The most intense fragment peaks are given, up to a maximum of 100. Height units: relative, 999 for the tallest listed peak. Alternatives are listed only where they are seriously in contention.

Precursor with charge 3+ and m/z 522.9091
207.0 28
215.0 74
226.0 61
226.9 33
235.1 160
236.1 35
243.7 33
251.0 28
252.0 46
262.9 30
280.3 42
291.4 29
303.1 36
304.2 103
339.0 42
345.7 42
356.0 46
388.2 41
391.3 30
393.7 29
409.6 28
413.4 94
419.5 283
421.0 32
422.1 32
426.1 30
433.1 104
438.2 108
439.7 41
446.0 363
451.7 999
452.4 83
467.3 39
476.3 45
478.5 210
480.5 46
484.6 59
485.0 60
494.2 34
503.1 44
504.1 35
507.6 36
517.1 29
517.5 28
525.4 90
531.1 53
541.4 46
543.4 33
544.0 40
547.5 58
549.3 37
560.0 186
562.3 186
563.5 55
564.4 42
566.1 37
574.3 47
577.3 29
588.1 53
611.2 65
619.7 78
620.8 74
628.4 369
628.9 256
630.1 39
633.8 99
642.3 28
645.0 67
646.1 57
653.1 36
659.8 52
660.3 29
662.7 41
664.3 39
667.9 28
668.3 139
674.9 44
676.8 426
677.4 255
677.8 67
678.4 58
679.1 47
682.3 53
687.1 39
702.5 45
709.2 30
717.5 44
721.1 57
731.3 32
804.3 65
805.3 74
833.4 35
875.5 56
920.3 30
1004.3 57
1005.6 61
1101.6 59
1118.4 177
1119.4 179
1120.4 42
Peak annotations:
215.0,b2+
304.2,y2+
419.5,y10+++
433.1,y3+
438.2,y7++
451.7,y11+++
560.0,y9++
562.3,y4+
563.5,y4+ iso1
628.4,y10++
676.8,y11++
804.3,y6+
875.5,y7+
1004.3,y8+
1118.4,y9+
First choice: DVPHNEANKEEER
Reliability: 0.99
Modifications: none
Chemical formula: C63H99N21O26
Monoisotopic mass: 1565.7070 Da
Precursor error: -1.0 ppm
Precursor neutral mass: 1565.705 Da
Order not fixed by the main ion series: D1-V2, N8-K9, E12-R13

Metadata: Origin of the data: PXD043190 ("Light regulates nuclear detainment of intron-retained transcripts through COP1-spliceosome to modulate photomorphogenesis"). Origin (species): Arabidopsis thaliana. Sample conditions: genotype: DCS6 overexpression (YFP tag); treatment: immunoprecipitation bait DCS6 (YFP tag). Protein cleavage by trypsin. Instrument: Orbitrap Fusion, HCD. Fragment m/z values are accurate only to about 0.5.